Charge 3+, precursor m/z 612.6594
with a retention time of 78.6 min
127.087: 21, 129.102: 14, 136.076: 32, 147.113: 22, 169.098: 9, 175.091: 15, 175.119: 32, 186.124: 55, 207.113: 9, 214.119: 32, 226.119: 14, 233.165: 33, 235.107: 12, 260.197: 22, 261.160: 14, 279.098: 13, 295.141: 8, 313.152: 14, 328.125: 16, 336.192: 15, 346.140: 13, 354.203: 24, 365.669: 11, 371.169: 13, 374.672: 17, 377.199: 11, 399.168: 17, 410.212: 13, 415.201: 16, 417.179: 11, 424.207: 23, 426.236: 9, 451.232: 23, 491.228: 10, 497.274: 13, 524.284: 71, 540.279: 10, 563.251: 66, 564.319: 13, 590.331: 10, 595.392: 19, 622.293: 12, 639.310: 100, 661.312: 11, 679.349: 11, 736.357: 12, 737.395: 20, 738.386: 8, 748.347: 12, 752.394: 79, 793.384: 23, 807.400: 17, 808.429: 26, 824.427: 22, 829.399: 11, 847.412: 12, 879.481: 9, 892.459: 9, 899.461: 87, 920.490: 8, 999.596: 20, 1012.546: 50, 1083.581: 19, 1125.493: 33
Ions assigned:
175.119 → y1
524.284 → y4
639.310 → y5
752.394 → y6
899.461 → y7
1012.546 → y8
1083.581 → y9
214.119 → b2
824.427 → b8
622.293 → b6-H2O
736.357 → b7-NH3
807.400 → b8-NH3
920.490 → b9-NH3
186.124 → a2
233.165 → internal LF-CO
261.160 → internal LF
295.141 → internal NPT-H2O
313.152 → internal NPT
426.236 → internal PTNL
497.274 → internal PTNLA
136.076 → imm(Y)
Proposed peptides:
1. NVNPTNLALFIDSYVR | almost certain
Monoisotopic mass: 1834.9577 Da; Error: -0.7 ppm; Matched intensity: 50%; From protein: Protein NDRG3 (PSYICH_LOCUS13219, A0A9P0GER7); Neutral mass: 1834.956 Da

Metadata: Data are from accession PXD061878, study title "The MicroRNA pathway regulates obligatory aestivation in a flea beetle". The sample was prepared from Psylliodes chrysocephalus. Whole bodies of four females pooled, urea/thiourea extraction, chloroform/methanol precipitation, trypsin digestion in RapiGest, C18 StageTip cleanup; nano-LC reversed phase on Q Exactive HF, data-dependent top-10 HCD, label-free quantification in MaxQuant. Experimental condition: material: whole body, adult females (pool of 4). Proteolytic enzyme: trypsin. Fragmentation mode: HCD.